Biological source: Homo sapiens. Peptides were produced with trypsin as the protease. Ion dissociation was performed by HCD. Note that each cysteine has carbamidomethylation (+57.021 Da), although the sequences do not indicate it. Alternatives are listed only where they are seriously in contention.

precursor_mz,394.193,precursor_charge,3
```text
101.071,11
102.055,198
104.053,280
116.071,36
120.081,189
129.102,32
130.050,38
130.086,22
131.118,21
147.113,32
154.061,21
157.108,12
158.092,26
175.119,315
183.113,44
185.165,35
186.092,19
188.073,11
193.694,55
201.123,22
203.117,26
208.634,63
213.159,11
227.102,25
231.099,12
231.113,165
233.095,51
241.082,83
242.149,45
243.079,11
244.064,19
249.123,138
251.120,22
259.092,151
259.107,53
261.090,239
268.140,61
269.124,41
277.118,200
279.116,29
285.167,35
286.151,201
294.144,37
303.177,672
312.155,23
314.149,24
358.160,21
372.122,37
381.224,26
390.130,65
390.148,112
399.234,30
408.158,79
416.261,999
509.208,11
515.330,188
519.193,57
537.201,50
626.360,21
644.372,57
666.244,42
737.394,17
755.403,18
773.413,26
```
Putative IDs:
1. EFMEEVIQR (high, 99%)
Mods: none
Bond coverage: 7 of 8
Protein match: von Willebrand factor (VWF, P04275)
Neutral mass: 1179.557 Da
Fragment annotation: y(1) 175.119, y(2) 303.177, y(3) 416.261, y(3)(2+) 208.634, y(4) 515.330, y(5) 644.372, y(6) 773.413, b(2) 277.118, b(3) 408.158, b(4) 537.201, b(5) 666.244, y(1)-H2O 157.108, y(1)-NH3 158.092, y(2)-H2O 285.167, y(2)-NH3 286.151, y(3)-NH3 399.234, y(5)-H2O 626.360, y(6)-H2O 755.403, b(2)-H2O 259.107, b(3)-H2O 390.148, b(4)-H2O 519.193, a(1) 102.055, a(2) 249.123, a(4) 509.208, int. VI-CO 185.165, int. VI 213.159, int. EE-CO 231.099, int. ME-CO 233.095, int. EE-H2O 241.082, int. IQ 242.149, int. ME-H2O 243.079, int. FM-CO 251.120, int. EE 259.092, int. ME 261.090, int. FM 279.116, int. EEV 358.160, int. MEE-H2O 372.122, int. MEE 390.130, Q immonium 101.071, M immonium 104.053, F immonium 120.081